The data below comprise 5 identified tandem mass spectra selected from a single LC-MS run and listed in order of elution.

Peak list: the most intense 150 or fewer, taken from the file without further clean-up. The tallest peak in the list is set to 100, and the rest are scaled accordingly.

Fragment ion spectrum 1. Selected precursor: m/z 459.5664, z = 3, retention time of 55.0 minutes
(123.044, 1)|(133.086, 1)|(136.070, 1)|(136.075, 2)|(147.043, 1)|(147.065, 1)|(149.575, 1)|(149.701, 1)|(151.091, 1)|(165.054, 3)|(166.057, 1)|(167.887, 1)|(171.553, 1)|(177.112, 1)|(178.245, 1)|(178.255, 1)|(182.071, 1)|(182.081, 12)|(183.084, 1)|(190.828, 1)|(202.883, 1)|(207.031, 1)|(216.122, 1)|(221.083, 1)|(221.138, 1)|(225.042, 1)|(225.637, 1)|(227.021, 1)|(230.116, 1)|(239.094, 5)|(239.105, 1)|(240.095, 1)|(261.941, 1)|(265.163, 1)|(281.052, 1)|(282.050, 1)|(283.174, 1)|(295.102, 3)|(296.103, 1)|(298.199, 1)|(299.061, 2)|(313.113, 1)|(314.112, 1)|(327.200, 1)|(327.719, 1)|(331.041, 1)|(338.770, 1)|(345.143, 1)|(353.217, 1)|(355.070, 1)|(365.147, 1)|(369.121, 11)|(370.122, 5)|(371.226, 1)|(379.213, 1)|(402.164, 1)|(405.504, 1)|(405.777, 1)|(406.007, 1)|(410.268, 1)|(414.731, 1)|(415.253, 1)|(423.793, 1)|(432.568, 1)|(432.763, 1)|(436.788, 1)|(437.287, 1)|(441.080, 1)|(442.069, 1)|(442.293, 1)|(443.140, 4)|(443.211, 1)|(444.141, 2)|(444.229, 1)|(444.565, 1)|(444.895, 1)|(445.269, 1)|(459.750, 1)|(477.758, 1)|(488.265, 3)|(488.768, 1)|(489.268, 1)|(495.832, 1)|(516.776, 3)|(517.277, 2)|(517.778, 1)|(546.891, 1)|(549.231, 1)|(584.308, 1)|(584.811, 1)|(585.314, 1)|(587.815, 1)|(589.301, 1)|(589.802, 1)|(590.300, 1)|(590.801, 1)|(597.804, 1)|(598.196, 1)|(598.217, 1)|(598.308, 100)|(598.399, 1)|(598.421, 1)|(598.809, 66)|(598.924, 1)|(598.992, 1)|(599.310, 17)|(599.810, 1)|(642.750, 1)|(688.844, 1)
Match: KTELERAFGYY, probability 0.90
Fragment ions: 182.081 y1; 345.143 y2; 402.164 y3; 549.231 y4; 379.213 b6++; 414.731 b7++; 488.265 b8++; 516.776 b9++; 598.308 b10++; 589.301 b10-H2O++; 589.802 b10-NH3++; 688.844 precursor++; 136.075 imm(Y); 183.084 y1 isotope; 488.768 b8++ isotope; 489.268 b8++ 2nd isotope; 517.277 b9++ isotope; 517.778 b9++ 2nd isotope; 590.300 b10-NH3++ isotope; 590.801 b10-NH3++ 2nd isotope; 598.809 b10++ isotope; 599.310 b10++ 2nd isotope; 599.810 b10++ 3rd isotope

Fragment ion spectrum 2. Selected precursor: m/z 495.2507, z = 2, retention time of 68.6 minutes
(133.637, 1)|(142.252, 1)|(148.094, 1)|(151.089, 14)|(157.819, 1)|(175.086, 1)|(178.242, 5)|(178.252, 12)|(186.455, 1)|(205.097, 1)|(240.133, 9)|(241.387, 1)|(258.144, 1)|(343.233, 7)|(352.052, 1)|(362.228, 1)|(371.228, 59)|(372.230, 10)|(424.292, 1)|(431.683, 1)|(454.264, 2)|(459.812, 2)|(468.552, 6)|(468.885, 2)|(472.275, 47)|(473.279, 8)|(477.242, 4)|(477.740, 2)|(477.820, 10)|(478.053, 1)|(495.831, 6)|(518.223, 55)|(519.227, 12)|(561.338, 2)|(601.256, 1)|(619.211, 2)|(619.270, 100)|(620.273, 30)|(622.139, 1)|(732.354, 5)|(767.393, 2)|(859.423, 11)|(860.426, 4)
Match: GTVITPDTW, probability 0.99
Fragment ions: 205.097 y1; 518.223 y4; 619.270 y5; 732.354 y6; 258.144 b3; 371.228 b4; 472.275 b5; 601.256 y5-H2O; 240.133 b3-H2O; 454.264 b5-H2O; 767.393 b8-H2O; 343.233 a4; 372.230 b4 isotope; 473.279 b5 isotope; 519.227 y4 isotope; 620.273 y5 isotope

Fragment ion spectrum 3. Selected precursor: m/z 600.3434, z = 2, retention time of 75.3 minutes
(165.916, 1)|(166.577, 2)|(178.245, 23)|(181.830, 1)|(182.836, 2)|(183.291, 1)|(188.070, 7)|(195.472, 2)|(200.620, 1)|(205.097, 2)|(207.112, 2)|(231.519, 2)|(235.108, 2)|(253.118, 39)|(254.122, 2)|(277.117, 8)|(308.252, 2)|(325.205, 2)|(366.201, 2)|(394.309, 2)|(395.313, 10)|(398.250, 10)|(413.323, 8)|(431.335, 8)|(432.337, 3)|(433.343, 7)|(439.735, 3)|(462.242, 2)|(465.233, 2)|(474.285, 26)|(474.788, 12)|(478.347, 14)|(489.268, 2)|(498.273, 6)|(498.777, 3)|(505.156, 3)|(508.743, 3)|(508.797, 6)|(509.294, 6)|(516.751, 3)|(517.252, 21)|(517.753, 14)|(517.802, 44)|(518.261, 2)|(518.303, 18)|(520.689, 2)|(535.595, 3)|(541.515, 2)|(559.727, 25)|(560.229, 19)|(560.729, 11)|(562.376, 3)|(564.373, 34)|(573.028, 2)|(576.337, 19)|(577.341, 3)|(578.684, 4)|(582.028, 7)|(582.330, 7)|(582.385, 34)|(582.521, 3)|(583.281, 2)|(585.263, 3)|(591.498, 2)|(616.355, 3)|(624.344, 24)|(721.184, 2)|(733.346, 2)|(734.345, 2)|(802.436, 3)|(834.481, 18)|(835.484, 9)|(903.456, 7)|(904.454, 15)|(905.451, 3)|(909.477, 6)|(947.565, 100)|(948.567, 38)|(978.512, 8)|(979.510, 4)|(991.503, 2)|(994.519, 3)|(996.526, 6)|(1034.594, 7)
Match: RQLPEPLISF, probability 0.99
Fragment ions: 253.118 y2; 366.201 y3; 576.337 y5; 802.436 y7; 398.250 b3; 624.344 b5; 834.481 b7; 947.565 b8; 474.285 b8++; 1034.594 b9; 517.802 b9++; 235.108 y2-H2O; 508.797 b9-H2O++; 254.122 y2 isotope; 474.788 b8++ isotope; 509.294 b9-H2O++ isotope; 518.303 b9++ isotope; 577.341 y5 isotope; 835.484 b7 isotope; 948.567 b8 isotope

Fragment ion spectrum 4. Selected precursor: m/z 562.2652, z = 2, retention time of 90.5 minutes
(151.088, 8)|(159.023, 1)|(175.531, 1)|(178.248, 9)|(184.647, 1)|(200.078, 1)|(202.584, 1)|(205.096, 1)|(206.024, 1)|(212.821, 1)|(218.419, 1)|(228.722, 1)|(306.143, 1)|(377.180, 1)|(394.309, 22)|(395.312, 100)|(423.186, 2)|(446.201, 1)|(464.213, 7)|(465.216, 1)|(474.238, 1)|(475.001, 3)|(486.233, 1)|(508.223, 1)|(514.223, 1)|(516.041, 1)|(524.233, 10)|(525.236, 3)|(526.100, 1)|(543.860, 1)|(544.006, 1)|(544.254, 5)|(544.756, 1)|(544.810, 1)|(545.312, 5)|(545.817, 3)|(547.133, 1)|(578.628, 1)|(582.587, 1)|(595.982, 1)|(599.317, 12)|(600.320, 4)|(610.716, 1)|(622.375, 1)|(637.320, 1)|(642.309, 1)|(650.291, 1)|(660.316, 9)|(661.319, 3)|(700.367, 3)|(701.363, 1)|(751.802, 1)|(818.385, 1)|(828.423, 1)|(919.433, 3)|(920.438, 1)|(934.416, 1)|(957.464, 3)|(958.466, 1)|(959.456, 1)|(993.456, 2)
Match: QTLMWSATW, probability 0.90
Fragment ions: 205.096 y1; 306.143 y2; 377.180 y3; 464.213 y4; 650.291 y5; 474.238 b4; 660.316 b5; 818.385 b7; 919.433 b8; 446.201 y4-H2O; 642.309 b5-H2O; 465.216 y4 isotope; 661.319 b5 isotope; 920.438 b8 isotope
Apparently also in the isolation window: AVWEITGAEF [z=2] - 423.186 y4; 486.233 b4; 524.233 y5; 599.317 b5; 637.320 y6; 700.367 b6; 828.423 b8; 957.464 b9

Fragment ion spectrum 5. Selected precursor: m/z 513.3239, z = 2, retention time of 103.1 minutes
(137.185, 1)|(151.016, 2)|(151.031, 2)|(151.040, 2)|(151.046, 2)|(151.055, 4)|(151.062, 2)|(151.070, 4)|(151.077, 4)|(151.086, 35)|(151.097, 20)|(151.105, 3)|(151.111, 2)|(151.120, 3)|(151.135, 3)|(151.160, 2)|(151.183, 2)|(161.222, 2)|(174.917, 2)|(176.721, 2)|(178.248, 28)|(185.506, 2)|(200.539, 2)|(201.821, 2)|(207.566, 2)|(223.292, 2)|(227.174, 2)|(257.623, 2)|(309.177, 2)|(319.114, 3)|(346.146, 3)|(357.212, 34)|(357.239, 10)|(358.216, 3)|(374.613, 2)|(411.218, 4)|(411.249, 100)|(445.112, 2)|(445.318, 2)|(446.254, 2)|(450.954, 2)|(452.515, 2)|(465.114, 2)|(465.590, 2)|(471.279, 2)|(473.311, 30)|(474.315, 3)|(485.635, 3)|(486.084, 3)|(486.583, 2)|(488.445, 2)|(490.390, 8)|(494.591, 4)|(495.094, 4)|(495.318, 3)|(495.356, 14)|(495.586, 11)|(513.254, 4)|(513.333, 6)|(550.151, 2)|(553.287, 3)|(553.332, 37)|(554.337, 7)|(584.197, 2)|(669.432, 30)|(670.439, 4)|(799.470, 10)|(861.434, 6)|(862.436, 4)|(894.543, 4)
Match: IIFVPVPQL, probability 0.99
Fragment ions: 357.212 y3; 553.332 y5; 799.470 y7; 227.174 b2; 473.311 b4; 669.432 b6; 894.543 b8; 445.318 a4; 358.216 y3 isotope; 474.315 b4 isotope; 554.337 y5 isotope; 670.439 b6 isotope

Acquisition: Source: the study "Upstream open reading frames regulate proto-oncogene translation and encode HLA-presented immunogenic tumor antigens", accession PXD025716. The sample analysed here came from Homo sapiens. Sample details: material: CD34-enriched hematopoietic progenitor cells from mobilized blood; clinical group: benign (no hematological malignancy); extract: HLA class I peptides (W6/32 immunoaffinity); method: nano-LC-MS/MS, Orbitrap Fusion Lumos, CID, positive. A protease was not used on the sample before the peptides were measured. For these spectra the fragmentation method was CID.